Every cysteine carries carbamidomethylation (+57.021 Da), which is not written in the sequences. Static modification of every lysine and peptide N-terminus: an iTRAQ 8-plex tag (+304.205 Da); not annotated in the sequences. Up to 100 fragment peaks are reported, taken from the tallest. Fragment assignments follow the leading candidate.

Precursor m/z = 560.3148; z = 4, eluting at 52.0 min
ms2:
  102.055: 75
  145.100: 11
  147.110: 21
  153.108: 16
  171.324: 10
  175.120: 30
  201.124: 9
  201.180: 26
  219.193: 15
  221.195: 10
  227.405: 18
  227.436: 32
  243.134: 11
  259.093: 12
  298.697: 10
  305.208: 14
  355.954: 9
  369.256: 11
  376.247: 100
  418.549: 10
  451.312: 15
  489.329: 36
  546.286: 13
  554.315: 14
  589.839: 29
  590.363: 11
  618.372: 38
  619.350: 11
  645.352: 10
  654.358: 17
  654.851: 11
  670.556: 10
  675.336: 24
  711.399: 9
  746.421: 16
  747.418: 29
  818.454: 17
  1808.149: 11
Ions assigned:
y1 175.120
y4 546.286
y5 675.336
y6++ 554.315
y7++ 589.839
y8++ 654.358
y10++ 746.421
b1 376.247
b2 489.329
b3 618.372
b4 747.418
b5 818.454
y8-H2O++ 645.352
int. LE 243.134
int. EE 259.093
immonium E 102.055
Candidate: ALEEALEAKEELER
Certainty: 99%
Calculated mass: 2237.2365 Da | Share of listed intensity explained: 61% | Bond coverage: 11 of 13 | Stretches of unproven order: E11-E13

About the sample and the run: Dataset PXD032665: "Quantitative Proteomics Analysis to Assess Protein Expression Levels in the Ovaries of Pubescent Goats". The biological material was derived from Capra hircus. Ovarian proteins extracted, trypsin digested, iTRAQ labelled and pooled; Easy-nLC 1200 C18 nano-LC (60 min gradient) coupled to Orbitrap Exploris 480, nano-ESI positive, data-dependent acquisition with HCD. Sample details: strain: Anhui white goat; material: ovary; itraq mix: prepubertal and pubertal ovaries. Protein cleavage by trypsin.